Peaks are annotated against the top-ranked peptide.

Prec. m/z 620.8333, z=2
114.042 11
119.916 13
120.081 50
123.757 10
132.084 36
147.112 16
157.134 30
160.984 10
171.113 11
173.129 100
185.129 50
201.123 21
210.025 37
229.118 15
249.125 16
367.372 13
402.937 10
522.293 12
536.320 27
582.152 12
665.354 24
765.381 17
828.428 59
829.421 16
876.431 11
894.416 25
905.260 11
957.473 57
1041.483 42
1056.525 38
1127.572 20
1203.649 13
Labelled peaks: [(536.320, "y4+"), (665.354, "y5+ +E"), (828.428, "y6+ +Y"), (957.473, "y7+ +E"), (1056.525, "y8+ +V"), (1127.572, "y9+ +A"), (185.129, "b2+ +LA"), (157.134, "a2+"), (171.113, "int. AV"), (201.123, "int. VE-CO"), (229.118, "int. VE"), (249.125, "int. TF"), (120.081, "imm F")]
Suggested sequence: LAVEYETFLR
Confidence: 99%
Mods: none
Monoisotopic mass: 1239.6499 Da
Share of listed intensity explained: 50%
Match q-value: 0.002
Order not fixed by the main ion series: T7-R10

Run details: The protein sample was treated with trypsin for digestion. Spectra were recorded on Q Exactive using HCD fragmentation.